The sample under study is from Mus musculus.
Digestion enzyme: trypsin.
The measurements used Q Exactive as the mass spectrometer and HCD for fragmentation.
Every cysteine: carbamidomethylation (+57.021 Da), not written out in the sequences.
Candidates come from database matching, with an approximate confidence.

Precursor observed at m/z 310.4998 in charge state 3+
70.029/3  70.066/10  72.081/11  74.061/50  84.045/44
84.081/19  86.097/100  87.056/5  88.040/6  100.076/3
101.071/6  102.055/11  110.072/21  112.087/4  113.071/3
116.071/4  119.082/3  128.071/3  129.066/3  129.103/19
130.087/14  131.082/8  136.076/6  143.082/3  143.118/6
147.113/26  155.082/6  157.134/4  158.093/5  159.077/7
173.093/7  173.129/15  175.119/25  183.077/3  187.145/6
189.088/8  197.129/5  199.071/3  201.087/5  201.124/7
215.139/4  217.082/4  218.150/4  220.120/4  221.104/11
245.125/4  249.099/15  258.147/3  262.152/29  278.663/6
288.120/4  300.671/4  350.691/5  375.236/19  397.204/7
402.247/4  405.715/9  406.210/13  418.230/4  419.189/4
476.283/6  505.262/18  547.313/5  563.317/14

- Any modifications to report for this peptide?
  The answer is no.

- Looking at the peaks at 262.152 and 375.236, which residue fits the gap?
  The observed gap, 113.084, agrees with the residue mass of leucine or isoleucine (L/I), 113.084.

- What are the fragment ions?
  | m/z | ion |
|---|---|
| 74.061 | a1 |
| 84.045 | Q-NH3 immonium |
| 86.097 | L/I immonium |
| 101.071 | Q immonium |
| 110.072 | H immonium |
| 112.087 | R-NH3 immonium |
| 158.093 | y1-NH3 |
| 173.129 | int(LS-CO) |
| 175.119 | y1 |
| 187.145 | int(TL-CO) |
| 189.088 | int(ST) |
| 197.129 | int(TL-H2O) |
| 201.124 | int(LS) |
| 215.139 | int(TL) |
| 245.125 | y2-NH3 |
| 262.152 | y2 |
| 350.691 | y6^2+ |
| 375.236 | y3 |
| 405.715 | y7-H2O^2+ |
| 406.210 | y7-NH3^2+ |
| 476.283 | y4 |
| 563.317 | y5 |

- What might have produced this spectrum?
  TQHSTLSR (confident)

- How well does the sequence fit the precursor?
  Computed m/z 310.4982, giving +5.3 ppm error.

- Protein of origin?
  Syntaxin-1A (Stx1a, O35526), residues 118 to 125; it is shared, with other genes numbering 1.

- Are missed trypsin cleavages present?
  None were missed.

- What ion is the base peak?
  m/z 86.097 is labelled L/I immonium, which refers to the immonium ion of leucine or isoleucine.